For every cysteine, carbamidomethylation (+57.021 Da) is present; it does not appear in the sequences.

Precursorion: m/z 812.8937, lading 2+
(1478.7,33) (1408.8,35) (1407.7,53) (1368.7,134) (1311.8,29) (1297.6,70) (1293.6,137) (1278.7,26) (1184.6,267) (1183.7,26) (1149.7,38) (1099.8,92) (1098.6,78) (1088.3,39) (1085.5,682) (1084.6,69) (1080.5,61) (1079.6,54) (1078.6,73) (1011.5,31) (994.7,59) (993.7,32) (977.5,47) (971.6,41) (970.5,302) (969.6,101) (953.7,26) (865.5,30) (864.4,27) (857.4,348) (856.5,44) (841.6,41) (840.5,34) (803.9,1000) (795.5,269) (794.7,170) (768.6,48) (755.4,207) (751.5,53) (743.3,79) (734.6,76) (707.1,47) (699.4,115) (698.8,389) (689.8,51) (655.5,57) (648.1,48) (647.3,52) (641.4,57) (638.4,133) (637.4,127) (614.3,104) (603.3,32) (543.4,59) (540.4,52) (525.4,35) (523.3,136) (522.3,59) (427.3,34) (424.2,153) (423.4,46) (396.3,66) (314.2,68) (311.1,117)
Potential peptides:
1) QQALVDINEANDER(+10.01): 99%
Modified residues: a heavy SILAC label on R14; Monoisotopic mass: 1623.7728 Da; Mass error: +0.0 ppm; Bond coverage: 8 of 13; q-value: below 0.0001; From protein: Phenylalanine--tRNA ligase alpha subunit (pheS, A6QG39); Taxon: Staphylococcus aureus
Explained peaks:
314.2,y2+ +ER(+10.01)
614.3,y5+ +AND
743.3,y6+ +E
857.4,y7+ +N
970.5,y8+ +I
1085.5,y9+ +D
1184.6,y10+ +V
1368.7,y12+ +AL
540.4,b5+
655.5,b6+ +D
768.6,b7+ +I
1011.5,b9+ +NE
1311.8,b12+ +AND
1478.7,y13-H2O+
311.1,b3-NH3+
423.4,b4-H2O+
424.2,b4-NH3+
522.3,b5-H2O+
523.3,b5-NH3+
637.4,b6-H2O+
638.4,b6-NH3+
751.5,b7-NH3+
865.5,b8-NH3+
993.7,b9-H2O+
994.7,b9-NH3+
1293.6,b12-H2O+
803.9,prec-H2O++
971.6,y8+ iso1

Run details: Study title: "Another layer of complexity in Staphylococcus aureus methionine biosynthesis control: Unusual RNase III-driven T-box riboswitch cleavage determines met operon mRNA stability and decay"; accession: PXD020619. Taxon: Staphylococcus aureus subsp. aureus str. Newman. Recorded for this sample: strain: Newman; material: cells; medium: chemically defined medium without methionine; treatment: methionine addition after methionine deprivation; dose: 10 mM methionine. Peptides were generated by digestion with trypsin. Fragment masses are of low resolution, good to about 0.5 m/z.